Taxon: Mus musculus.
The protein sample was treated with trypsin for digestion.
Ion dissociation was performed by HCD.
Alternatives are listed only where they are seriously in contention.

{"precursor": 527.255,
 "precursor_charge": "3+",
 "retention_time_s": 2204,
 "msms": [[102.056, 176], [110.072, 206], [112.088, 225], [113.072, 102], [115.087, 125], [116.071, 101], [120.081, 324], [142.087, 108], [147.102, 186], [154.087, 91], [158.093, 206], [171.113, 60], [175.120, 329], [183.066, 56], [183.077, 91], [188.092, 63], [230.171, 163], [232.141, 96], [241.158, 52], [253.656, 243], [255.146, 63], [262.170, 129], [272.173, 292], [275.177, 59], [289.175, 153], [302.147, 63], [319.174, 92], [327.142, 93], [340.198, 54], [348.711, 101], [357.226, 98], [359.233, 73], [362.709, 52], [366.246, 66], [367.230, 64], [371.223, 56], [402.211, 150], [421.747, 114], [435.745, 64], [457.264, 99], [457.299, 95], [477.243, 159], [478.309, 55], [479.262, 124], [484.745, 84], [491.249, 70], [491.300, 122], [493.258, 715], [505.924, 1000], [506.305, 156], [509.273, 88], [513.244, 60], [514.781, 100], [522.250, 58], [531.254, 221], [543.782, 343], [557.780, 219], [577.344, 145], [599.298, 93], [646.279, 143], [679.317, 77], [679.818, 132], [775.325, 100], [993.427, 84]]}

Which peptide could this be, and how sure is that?
[TMT6plex]-HRAFEDEM[Oxidation]SGR (almost certain)

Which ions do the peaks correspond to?
* 175.120 = y1 +R
* 232.141 = y2 +G
* 319.174 = y3 +S
* 367.230 = b1 +[TMT6plex]-H
* 262.170 = b2++ +R
* 371.223 = b4++ +AF
* 435.745 = b5++ +E
* 493.258 = b6++ +D
* 557.780 = b7++ +E
* 158.093 = y1-NH3
* 302.147 = y3-NH3
* 402.211 = y4-CH4SO
* 531.254 = y5-CH4SO
* 646.279 = y6-CH4SO
* 775.325 = y7-CH4SO
* 993.427 = y9-CH4SO
* 506.305 = b2-NH3
* 253.656 = b2-NH3++
* 577.344 = b3-NH3
* 289.175 = b3-NH3++
* 362.709 = b4-NH3++
* 484.745 = b6-NH3++
* 505.924 = parent-CH4SO+++
* 102.056 = immonium E
* 110.072 = immonium H
* 112.088 = immonium R-NH3
* 120.081 = immonium F
* 230.171 = tag ion

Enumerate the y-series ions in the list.
y1, y2 and y3.

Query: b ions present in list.
b1, b2, b4, b5, b6 and b7.